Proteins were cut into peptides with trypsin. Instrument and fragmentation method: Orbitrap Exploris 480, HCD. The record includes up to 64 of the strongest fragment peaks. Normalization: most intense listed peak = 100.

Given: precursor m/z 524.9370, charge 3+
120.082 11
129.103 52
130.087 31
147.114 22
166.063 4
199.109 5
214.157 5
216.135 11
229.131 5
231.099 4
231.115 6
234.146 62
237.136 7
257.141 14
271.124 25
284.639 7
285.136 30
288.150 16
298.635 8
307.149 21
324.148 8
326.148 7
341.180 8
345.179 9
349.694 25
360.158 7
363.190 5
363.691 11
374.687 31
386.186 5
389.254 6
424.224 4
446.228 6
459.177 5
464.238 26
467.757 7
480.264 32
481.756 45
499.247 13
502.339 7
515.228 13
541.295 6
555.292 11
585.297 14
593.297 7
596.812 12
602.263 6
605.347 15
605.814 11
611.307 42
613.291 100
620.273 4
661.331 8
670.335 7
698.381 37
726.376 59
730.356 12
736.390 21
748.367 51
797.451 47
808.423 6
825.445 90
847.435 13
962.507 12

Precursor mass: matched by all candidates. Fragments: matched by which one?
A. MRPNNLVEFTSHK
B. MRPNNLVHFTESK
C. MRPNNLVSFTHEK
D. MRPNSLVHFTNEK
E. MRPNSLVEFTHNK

The answer is MRPNNLVHFTESK, option B. Matching the b and y ions to the spectrum gives 12 for A, 21 for B, 13 for C, 3 for D and 4 for E.

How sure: confident, 99%
Fragment annotation: 613.291 b5, 825.445 b7, 234.146 y2, 726.376 b6, 129.103 y1-H2O, 748.367 y6, 797.451 a7, 481.756 b8++, 611.307 y5, 698.381 a6, 374.687 y6++, 130.087 y1-NH3, 285.136 int(HF), 464.238 y4, 271.124 b2-NH3, 147.114 y1, 307.149 b5++, 288.150 b2, 585.297 a5, 257.141 int(HF-CO), 499.247 b4, 847.435 y7, 515.228 int(HFTE), 596.812 b10-H2O++, 962.507 b8, 730.356 y6-H2O, 120.082 immonium F, 555.292 b9++, 216.135 y2-H2O, 605.814 b10++, 363.691 b6++, 345.179 y3-H2O, 298.635 b5-NH3++, 661.331 b11-H2O++, 237.136 int(VH), 670.335 b11++, 593.297 y5-H2O, 326.148 int(PNN), 446.228 y4-H2O, 808.423 b7-NH3, 386.186 int(HFT), 363.190 y3, 231.099 int(TE), 424.224 y7++